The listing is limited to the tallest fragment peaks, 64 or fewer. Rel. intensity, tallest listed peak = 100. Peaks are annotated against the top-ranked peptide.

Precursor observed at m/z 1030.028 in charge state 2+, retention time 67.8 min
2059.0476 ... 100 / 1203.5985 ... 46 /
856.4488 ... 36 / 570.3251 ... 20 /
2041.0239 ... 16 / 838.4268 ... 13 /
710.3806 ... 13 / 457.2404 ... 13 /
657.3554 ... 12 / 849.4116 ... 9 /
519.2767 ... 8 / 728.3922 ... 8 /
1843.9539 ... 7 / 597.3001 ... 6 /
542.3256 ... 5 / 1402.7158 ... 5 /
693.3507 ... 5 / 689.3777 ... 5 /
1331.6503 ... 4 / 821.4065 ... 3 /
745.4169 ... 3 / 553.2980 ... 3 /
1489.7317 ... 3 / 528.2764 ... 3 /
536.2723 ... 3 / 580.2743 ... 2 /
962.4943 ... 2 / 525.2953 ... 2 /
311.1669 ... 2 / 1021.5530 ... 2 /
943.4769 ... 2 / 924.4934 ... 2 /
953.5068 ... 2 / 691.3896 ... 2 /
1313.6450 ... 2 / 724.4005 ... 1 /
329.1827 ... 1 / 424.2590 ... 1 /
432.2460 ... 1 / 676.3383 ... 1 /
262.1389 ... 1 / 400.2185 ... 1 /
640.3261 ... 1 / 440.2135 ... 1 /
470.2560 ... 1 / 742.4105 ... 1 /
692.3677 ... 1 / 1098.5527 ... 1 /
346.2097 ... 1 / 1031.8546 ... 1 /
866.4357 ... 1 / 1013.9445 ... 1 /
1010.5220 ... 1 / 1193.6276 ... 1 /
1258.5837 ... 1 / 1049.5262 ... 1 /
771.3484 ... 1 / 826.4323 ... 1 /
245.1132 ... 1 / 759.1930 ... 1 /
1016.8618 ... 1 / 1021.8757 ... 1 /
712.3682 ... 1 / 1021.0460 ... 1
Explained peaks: 245.11 -> y2-NH3, 262.14 -> y2, 311.17 -> b3-H2O, 329.18 -> b3, 400.22 -> internal QLSA, 432.25 -> y4, 440.21 -> b4-NH3, 457.24 -> b4, 519.28 -> y5, 542.33 -> a5, 553.30 -> b5-NH3, 570.33 -> b5, 640.33 -> b6-NH3, 657.36 -> b6, 689.38 -> y7, 710.38 -> b7-H2O, 728.39 -> b7, 849.41 -> y8, 856.45 -> b8, 953.51 -> b9, 962.49 -> y9, 1010.52 -> b10, 1049.53 -> y10, 1193.63 -> b12-NH3, 1203.60 -> y12, 1313.65 -> y13-H2O, 1331.65 -> y13, 1489.73 -> y15, 1843.95 -> y18, 2059.05 -> parent
Leading candidate: NTLQLSAQPGSLC[+57.0215]GLSAVDK (prob. 0.99)
Mods: carbamidomethylation on C13
Matched intensity: 77%
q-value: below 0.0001
Residues whose order the peaks leave open: N1-T2, G14-L15, A17-V18, D19-K20

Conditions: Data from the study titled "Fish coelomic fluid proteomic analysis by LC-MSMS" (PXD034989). Digested with trypsin. Spectra from timsTOF Pro.